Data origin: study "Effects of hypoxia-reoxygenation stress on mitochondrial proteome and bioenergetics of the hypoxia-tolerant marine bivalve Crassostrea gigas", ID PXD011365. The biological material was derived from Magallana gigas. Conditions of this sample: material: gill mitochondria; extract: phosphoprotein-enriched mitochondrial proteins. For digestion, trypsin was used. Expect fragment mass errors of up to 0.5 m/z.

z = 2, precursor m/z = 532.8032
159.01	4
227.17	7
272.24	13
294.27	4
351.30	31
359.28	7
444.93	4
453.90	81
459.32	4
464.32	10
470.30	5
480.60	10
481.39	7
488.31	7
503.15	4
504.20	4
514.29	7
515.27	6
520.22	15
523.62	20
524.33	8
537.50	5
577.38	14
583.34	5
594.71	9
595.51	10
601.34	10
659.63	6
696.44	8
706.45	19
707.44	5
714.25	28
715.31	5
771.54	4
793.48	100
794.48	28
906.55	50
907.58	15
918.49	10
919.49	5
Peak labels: 294.27 y2 +FK, 351.30 y3 +G, 464.32 y4 +L, 577.38 y5 +I, 706.45 y6 +E, 793.48 y7 +S, 906.55 y8 +I, 453.90 y8++, 159.01 b2 +SA, 272.24 b3 +I, 359.28 b4 +S, 488.31 b5 +E, 601.34 b6 +I, 771.54 b8 +LG, 918.49 b9 +F, 470.30 b5-H2O, 583.34 b6-H2O, 696.44 b7-H2O, 523.62 parent-H2O++, 707.44 y6 iso1, 794.48 y7 iso1, 907.58 y8 iso1, 919.49 b9 iso1
Candidate: SAISEILGFK
Match confidence: near certain
Mods: none
Molecular formula: C49H81N11O15
Precursor error: +0.5 ppm
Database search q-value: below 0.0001
Organism: Magallana gigas
Neutral mass: 1063.592 Da